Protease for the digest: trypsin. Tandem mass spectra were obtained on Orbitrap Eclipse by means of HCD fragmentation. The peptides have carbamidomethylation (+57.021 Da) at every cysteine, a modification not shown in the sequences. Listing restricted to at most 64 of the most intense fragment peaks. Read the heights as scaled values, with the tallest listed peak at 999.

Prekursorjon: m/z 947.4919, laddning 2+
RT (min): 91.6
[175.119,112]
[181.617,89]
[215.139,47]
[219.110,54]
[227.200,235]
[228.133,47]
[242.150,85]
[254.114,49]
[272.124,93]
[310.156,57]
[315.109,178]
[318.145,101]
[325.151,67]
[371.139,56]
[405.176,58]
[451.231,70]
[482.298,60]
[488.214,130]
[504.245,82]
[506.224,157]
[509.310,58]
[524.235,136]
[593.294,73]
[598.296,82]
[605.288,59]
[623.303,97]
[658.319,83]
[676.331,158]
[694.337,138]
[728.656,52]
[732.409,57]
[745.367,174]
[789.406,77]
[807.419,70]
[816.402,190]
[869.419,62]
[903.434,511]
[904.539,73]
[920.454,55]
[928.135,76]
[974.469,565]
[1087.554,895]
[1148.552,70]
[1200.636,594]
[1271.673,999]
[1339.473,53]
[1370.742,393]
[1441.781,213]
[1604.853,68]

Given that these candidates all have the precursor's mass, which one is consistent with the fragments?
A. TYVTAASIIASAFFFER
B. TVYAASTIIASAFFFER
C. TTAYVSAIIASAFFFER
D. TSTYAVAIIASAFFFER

D
The matched b and y ions number 11 for A, 12 for B, 13 for C and 17 for D.

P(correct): 99%
Interpreted peaks: 175.119 -> y1 | 451.231 -> y3 | 598.296 -> y4 | 745.367 -> y5 | 816.402 -> y6 | 903.434 -> y7 | 974.469 -> y8 | 1087.554 -> y9 | 1200.636 -> y10 | 1271.673 -> y11 | 1370.742 -> y12 | 1441.781 -> y13 | 1604.853 -> y14 | 524.235 -> b5 | 623.303 -> b6 | 694.337 -> b7 | 807.419 -> b8 | 272.124 -> b3-H2O | 506.224 -> b5-H2O | 605.288 -> b6-H2O | 676.331 -> b7-H2O | 789.406 -> b8-H2O | 219.110 -> internal AF | 242.150 -> internal AVA